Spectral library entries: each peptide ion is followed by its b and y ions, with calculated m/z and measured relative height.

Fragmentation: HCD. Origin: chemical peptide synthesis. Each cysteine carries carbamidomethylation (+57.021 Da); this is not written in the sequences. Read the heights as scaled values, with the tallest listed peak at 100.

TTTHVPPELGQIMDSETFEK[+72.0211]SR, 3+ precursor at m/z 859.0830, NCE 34
175.119 21 y1
203.103 2 b2
262.151 18 y2
432.217 6 b8^2
441.209 25 b4
462.267 29 y3
488.759 15 b9^2
517.269 10 b10^2
540.278 74 b5
581.299 8 b11^2
591.310 27 y4
637.330 5 b6
637.841 3 b12^2
738.378 41 y5
804.390 3 b15^2
839.426 61 y6
863.426 44 b8
968.468 26 y7
976.510 18 b9
1018.486 12 y17^2
1033.531 16 b10
1055.500 68 y8
1057.491 10 b19^2
1161.590 41 b11
1170.527 85 y9
1274.674 5 b12
1301.568 100 y10
1414.652 20 y11

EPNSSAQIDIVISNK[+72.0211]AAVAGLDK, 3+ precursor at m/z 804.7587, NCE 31
147.113 51 y1
227.103 71 b2
262.140 41 y2
341.146 27 b3
472.774 11 y9^2
503.282 100 y5
529.796 5 y10^2
602.351 54 y6
629.854 6 y12^2
673.388 32 y7
714.305 16 b7
793.443 7 y15^2
827.389 23 b8
834.926 21 b15^2
942.416 60 b9
1036.565 3 y20^2
1055.500 41 b10
1058.584 34 y10
1145.616 82 y11
1154.569 14 b11
1258.700 34 y12
1267.653 5 b12
1354.685 3 b13

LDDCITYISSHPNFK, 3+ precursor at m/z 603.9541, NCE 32
147.113 100 y1
229.118 83 b2
294.181 10 y2
344.145 21 b3
365.188 2 y6^2
408.224 8 y3
408.704 5 y7^2
465.246 13 y8^2
504.176 4 b4
505.277 65 y4
546.777 9 y9^2
597.301 32 y10^2
642.336 25 y5
653.293 1 b11^2
653.843 8 y11^2
729.368 20 y6
791.372 10 y13^2
816.400 43 y7
848.885 8 y14^2
881.371 2 b7
929.484 18 y8
1092.547 21 y9
1193.595 27 y10

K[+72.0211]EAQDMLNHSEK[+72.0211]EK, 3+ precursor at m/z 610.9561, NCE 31
147.113 32 y1
276.155 11 y2
330.166 39 b2
388.168 7 b6^2
401.203 18 b3
415.206 2 y6^2
444.710 1 b7^2
472.228 10 y7^2
476.271 7 y3
528.770 3 y8^2
570.261 2 b9^2
605.314 25 y4
644.289 16 b5
651.803 20 y10^2
678.298 4 b11^2
692.346 29 y5
715.833 16 y11^2
751.351 100 y12^2
775.329 6 b6
778.357 4 b12^2
815.872 18 y13^2
829.405 19 y6
888.413 7 b7
943.448 29 y7
1056.532 9 y8
1139.515 1 b9
1187.573 7 y9
1226.547 1 b10
1302.599 8 y10
1355.590 4 b11

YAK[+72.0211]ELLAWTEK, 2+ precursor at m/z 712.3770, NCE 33
147.113 58 y1
235.108 45 b2
276.155 14 y2
377.203 41 y3
435.224 79 b3
524.279 7 b8^2
563.282 58 y4
564.266 21 b4
595.327 7 y9^2
634.320 65 y5
677.350 12 b5
747.404 65 y6
860.488 85 y7
989.530 100 y8
1189.646 42 y9
1260.683 14 y10

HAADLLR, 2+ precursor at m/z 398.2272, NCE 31
175.119 40 y1
198.087 1 b4^2
209.103 66 b2
254.629 1 b5^2
280.140 4 b3
288.203 3 y2
294.179 1 y5^2
311.171 4 b6^2
395.167 11 b4
401.287 49 y3
508.251 9 b5
516.314 12 y4
587.351 72 y5
621.336 3 b6
658.388 100 y6

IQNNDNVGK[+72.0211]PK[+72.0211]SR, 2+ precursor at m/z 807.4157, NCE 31
175.119 10 y1
242.150 23 b2
262.151 20 y2
356.193 1 b3
462.267 1 y3
515.288 1 y8^2
559.320 100 y4
585.263 3 b5
759.436 4 y5
816.457 48 y6
915.526 15 y7
1029.569 13 y8
1055.512 5 b9
1144.596 9 y9
1258.639 12 y10
1372.682 41 y11

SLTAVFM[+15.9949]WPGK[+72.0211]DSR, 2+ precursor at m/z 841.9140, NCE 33
175.119 28 y1
201.123 32 b2
262.151 33 y2
302.171 20 b3
373.208 15 b4
377.178 9 y3
459.227 5 y7^2
472.277 5 b5
634.315 9 y5
731.368 100 y6
917.448 50 y7
1064.483 23 y8
1211.551 65 y9
1310.620 19 y10
1381.657 7 y11

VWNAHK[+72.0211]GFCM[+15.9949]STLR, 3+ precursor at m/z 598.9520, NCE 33
175.119 100 y1
286.155 57 b2
288.203 30 y2
312.163 29 y5^2
389.251 21 y3
476.283 66 y4
623.318 75 y5
987.439 17 y8

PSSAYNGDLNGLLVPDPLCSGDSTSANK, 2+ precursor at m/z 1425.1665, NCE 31
261.156 19 y2
272.124 21 b3
343.161 3 b4
419.225 14 y4
506.225 15 b5
520.273 16 y5
607.305 25 y6
620.267 3 b6
779.353 4 y8
792.316 20 b8
905.400 8 b9
1026.416 11 y10
1189.548 9 b12
1236.552 76 y12
1302.632 27 b13
1401.701 13 b14
1448.632 100 y14
1547.701 14 y15
1613.781 3 b16

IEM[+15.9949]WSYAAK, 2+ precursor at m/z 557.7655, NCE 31
147.113 100 y1
218.150 21 y2
243.134 75 b2
270.145 5 y5^2
289.187 22 y3
363.184 13 y6^2
390.169 5 b3
452.250 17 y4
501.223 1 y8^2
539.282 84 y5
576.249 1 b4
663.281 1 b5
725.362 64 y6
872.397 37 y7
1001.440 35 y8

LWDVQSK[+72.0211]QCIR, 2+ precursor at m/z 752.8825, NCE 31
175.119 35 y1
288.203 10 y2
300.171 64 b2
415.198 100 b3
514.266 15 b4
529.269 2 b8^2
609.285 1 b9^2
642.325 3 b5
729.357 1 b6
929.473 1 b7
1057.531 1 b8
1330.646 1 b10

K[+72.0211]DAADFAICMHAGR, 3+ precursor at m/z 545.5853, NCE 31
175.119 100 y1
220.622 1 y4^2
286.142 26 y5^2
303.178 10 y3
316.150 14 b2
387.187 16 b3
396.182 1 b7^2
440.236 12 y4
571.277 3 y5
624.784 4 y11^2
730.818 4 b13^2
791.357 3 b7
915.429 1 y8
1248.561 1 y11
1319.598 1 y12